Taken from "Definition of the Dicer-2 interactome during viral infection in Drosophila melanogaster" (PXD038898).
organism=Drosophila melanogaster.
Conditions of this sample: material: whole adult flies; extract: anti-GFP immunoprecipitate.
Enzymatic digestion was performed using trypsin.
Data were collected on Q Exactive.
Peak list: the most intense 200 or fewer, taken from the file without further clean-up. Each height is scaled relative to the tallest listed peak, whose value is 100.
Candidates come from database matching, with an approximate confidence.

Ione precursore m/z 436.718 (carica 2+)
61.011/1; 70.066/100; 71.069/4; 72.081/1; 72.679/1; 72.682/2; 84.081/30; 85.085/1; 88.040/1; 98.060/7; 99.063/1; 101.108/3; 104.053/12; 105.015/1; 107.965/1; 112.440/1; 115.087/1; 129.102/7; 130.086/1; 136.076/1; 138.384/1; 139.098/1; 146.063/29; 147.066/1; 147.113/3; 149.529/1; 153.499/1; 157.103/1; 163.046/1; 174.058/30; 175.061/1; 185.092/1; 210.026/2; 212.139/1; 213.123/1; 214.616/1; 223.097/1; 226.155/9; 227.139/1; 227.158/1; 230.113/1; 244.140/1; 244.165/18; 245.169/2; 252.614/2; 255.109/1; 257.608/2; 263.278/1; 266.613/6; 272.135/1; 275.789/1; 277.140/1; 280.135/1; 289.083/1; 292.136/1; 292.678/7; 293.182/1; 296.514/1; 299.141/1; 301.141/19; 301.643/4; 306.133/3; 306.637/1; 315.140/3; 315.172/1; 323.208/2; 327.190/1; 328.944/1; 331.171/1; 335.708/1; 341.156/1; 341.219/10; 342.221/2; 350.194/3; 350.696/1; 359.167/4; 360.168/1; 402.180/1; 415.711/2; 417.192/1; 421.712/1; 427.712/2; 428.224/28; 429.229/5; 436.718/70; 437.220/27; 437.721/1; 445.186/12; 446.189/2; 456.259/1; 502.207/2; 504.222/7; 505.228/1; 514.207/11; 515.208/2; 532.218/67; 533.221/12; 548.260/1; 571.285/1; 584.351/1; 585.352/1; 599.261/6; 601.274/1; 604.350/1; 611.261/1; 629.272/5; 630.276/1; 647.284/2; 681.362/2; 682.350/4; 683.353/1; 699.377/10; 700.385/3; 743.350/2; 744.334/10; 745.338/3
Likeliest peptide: QQM[+15.9949]QPPK [80%]
Peak assignments: {"70.066": "immonium P", "71.069": "immonium P isotope", "84.081": "immonium K-NH3", "85.085": "immonium K-NH3 isotope", "101.108": "immonium K", "104.053": "immonium M", "129.102": "y1-H2O", "130.086": "y1-NH3", "147.113": "y1", "226.155": "y2-H2O", "227.139": "y2-NH3", "227.158": "y2-H2O isotope", "244.165": "y2", "245.169": "y2 isotope", "323.208": "y3-H2O", "341.219": "y3", "342.221": "y3 isotope", "427.712": "precursor-H2O++", "436.718": "precursor++", "437.220": "precursor++ isotope", "437.721": "precursor++ 2nd isotope", "504.222": "a4", "505.228": "a4 isotope", "514.207": "b4-H2O", "515.208": "b4-H2O isotope", "532.218": "b4", "533.221": "b4 isotope", "601.274": "a5", "611.261": "b5-H2O", "629.272": "b5", "630.276": "b5 isotope"}